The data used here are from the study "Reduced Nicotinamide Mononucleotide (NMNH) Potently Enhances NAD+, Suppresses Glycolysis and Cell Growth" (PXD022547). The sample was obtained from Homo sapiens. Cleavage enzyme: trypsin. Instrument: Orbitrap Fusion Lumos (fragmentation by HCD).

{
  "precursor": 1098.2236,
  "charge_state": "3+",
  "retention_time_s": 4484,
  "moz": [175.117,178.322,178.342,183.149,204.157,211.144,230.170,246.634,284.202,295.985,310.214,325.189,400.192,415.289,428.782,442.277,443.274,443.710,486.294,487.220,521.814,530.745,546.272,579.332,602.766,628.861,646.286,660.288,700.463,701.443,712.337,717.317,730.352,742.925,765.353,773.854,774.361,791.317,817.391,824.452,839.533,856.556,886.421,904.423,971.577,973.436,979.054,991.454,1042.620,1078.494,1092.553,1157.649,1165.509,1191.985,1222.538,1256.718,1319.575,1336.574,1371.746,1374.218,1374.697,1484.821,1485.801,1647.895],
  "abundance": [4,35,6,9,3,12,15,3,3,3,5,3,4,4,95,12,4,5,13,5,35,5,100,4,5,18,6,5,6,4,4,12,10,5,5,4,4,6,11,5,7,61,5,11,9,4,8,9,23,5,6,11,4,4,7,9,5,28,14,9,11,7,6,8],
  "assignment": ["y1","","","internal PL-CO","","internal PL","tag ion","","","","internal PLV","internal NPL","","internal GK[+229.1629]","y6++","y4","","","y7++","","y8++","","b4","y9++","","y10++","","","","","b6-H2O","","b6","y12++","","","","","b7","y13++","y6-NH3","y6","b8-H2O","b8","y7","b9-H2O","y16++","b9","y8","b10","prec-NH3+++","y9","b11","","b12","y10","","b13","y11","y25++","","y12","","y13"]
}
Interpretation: [+229.1629]-GSGDPSSSSSSGNPLVYLDVDAN[+0.9840]GK[+229.1629]PLGR (confidence 99%)
Modified residues: a TMT 6/10/11-plex tag on the N-terminus, deamidation on N23 and a TMT 6/10/11-plex tag on K25 | Theoretical neutral mass: 3291.6625 Da | Bond coverage: 19 of 28 | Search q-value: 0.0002 | Protein's organism: Homo sapiens | Measured neutral mass: 3291.649 Da